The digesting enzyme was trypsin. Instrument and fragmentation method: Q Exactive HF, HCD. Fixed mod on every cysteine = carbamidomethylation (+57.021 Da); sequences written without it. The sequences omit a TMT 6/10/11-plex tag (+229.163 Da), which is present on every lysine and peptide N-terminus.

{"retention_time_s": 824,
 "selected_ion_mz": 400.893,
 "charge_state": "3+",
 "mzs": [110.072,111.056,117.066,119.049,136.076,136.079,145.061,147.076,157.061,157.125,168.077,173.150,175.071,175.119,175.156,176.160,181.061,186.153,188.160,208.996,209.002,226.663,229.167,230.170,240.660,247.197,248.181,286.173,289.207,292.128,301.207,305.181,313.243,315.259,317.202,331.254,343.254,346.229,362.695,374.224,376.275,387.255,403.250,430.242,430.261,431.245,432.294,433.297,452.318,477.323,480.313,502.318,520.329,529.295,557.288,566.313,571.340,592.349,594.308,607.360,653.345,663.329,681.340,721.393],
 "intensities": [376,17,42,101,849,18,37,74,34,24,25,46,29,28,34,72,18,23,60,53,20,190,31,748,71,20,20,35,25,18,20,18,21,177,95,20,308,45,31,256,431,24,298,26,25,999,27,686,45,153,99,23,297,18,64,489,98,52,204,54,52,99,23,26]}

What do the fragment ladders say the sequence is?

The 3+ precursor ion, m/z 400.893, has neutral mass 1199.657 Da.

Series: y; read from: C-terminus; start: water plus a proton (19.018):
y1 376.275: +357.257 = K(+229.16)
y2 433.297: +57.022 = G
y3 520.329: +87.032 = S
y4 607.360: +87.031 = S
The whole peptide (MH+) lies 593.30 above the last y ion, matching a stretch of undetermined residues

b series | from N-terminus | start H+ (1.007):
b1 317.202: +316.195 = S with the terminal +229.16
b2 374.224: +57.022 = G
b3 431.245: +57.021 = G
b4 594.308: +163.063 = Y
b5 681.340: +87.032 = S
Last b -> MH+ - H2O (whole peptide): 501.31 = a stretch of undetermined residues

The matched sequence, SGGYSSGK, has a theoretical mass of 1199.655 Da.

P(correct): 99%
Matched peaks: int SG-CO (117.066), imm Y (136.076), int SG (145.061), int SS-CO (147.076), int SS-H2O (157.061), int SS (175.071), tag ion (230.170), a1+ (289.207), b1+ (317.202), a2+ (346.229), b2+ (374.224), y1+ (376.275), a3+ (403.250), b3+ (431.245), y2+ (433.297), y3-H2O+ (502.318), y3+ (520.329), a4+ (566.313), b4+ (594.308), y4+ (607.360), a5+ (653.345), b5-H2O+ (663.329), b5+ (681.340)